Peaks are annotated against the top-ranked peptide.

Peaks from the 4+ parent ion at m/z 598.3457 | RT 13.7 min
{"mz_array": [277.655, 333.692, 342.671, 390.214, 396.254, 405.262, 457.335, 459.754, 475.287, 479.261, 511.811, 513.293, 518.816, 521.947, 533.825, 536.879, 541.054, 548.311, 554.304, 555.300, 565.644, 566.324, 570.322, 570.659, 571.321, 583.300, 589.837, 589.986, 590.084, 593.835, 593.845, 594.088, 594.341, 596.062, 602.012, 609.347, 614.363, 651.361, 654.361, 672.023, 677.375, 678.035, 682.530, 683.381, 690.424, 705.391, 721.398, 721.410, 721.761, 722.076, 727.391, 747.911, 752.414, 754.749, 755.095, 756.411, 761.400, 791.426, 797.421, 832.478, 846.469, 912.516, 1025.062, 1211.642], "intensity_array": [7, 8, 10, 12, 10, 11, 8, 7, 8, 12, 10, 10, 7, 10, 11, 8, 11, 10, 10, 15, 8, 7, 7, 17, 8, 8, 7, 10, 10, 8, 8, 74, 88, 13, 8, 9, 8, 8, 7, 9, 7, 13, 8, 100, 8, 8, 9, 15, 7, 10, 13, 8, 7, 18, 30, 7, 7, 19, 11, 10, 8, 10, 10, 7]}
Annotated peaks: y4 (554.304); y4(2+) (277.655); y6 +DK (797.421); y10 (1211.642); y12(2+) +EL (727.391); y13(2+) +Q (791.426); y14(3+) +I (565.644); y17(3+) +PQK (683.381); y18(4+) +L (541.054); y19(3+) +T (754.749); b7(2+) (405.262); b9(2+) +QE (533.825); b15(3+) (570.322); y6-H2O(2+) (390.214); y11-NH3(2+) (654.361); b7-H2O(2+) (396.254); b15-NH3(2+) (846.469); p-H2O(4+) (593.845); p-NH3(4+) (594.088); p-NH3(4+) M+1 (594.341)
First choice: KTLPQKIQELKASQDKHREL, 99%
Elemental formula: C104H180N32O32
Precursor error: +4.0 ppm
Bonds covered: 11 of 19
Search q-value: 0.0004
Source protein: Acylcarnitine hydrolase (Ces2c, Q91WG0)
Location: 542-561
Taxon: Mus musculus
Measured neutral mass: 2389.354 Da
Residues whose order the peaks leave open: P4-K6, K11-Q14, H17-L20

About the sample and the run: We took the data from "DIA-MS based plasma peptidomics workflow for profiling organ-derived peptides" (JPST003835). Organism(s): Mus musculus. The peptides were measured without protease digestion. Source instrument: timsTOF HT.